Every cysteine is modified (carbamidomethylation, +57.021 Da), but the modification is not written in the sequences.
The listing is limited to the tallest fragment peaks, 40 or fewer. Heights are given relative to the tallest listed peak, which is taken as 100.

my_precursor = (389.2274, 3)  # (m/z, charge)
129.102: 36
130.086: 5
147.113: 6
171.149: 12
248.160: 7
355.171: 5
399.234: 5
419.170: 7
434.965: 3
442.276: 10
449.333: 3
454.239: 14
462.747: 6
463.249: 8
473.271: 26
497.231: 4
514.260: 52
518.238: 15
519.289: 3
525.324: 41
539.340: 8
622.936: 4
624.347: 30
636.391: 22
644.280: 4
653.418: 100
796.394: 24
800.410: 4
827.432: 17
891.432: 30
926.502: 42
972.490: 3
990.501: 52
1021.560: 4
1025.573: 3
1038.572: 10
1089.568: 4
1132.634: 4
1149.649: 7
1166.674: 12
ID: KLKGDYRTGK - high
Mods: none
Calculated mass: 1164.6615 Da
Matched intensity: 19%
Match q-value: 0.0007
From protein: Midasin (MDN1, Q9NU22)
Species: Homo sapiens
Neutral mass: 1164.660 Da
Assigned peaks:
147.113	y1+
624.347	y5+
796.394	y7+
462.747	y8++
519.289	y9++
129.102	y1-H2O+
130.086	y1-NH3+
454.239	y8-NH3++

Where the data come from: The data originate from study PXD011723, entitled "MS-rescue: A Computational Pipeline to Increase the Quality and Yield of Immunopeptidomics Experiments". Sample source (organism): Homo sapiens. Protease: none. Tandem mass spectra were obtained on Orbitrap Fusion Lumos.